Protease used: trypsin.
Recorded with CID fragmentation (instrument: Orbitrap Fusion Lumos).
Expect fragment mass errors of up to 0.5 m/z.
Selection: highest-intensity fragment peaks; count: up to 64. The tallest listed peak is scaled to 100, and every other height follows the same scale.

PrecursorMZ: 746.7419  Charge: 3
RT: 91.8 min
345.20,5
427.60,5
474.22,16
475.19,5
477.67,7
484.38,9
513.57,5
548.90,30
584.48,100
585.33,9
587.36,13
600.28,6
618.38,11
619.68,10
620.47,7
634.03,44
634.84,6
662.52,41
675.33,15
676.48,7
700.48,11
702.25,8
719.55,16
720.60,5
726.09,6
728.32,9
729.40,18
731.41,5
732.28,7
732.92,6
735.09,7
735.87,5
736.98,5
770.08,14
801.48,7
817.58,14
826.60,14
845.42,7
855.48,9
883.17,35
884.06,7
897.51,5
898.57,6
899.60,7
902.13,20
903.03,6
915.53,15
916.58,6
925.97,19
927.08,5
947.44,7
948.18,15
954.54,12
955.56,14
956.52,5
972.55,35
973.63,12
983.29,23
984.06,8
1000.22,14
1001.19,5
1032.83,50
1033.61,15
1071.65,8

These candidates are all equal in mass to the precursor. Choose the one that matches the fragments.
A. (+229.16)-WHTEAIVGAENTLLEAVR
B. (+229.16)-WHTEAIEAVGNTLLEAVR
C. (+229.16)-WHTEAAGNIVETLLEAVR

Select B ((+229.16)-WHTEAIEAVGNTLLEAVR). Matched fragment ions of the b and y series: 17 for A, 22 for B and 16 for C.

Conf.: confident
Annotation: 345.20 [y3+] | 474.22 [y4+] | 587.36 [y5+] | 700.48 [y6+] | 801.48 [y7+] | 915.53 [y8+] | 972.55 [y9+] | 1071.65 [y10+] | 728.32 [y14++] | 484.38 [b6++] | 548.90 [b7++] | 584.48 [b8++] | 634.03 [b9++] | 662.52 [b10++] | 770.08 [b12++] | 826.60 [b13++] | 883.17 [b14++] | 947.44 [b15++] | 983.29 [b16++] | 1032.83 [b17++] | 897.51 [y8-H2O+] | 898.57 [y8-NH3+] | 955.56 [y9-NH3+] | 817.58 [b13-H2O++] | 719.55 [b11++ or y14-H2O++] | 475.19 [y4+ M+1] | 916.58 [y8+ M+1] | 956.52 [y9-NH3+ M+1] | 973.63 [y9+ M+1]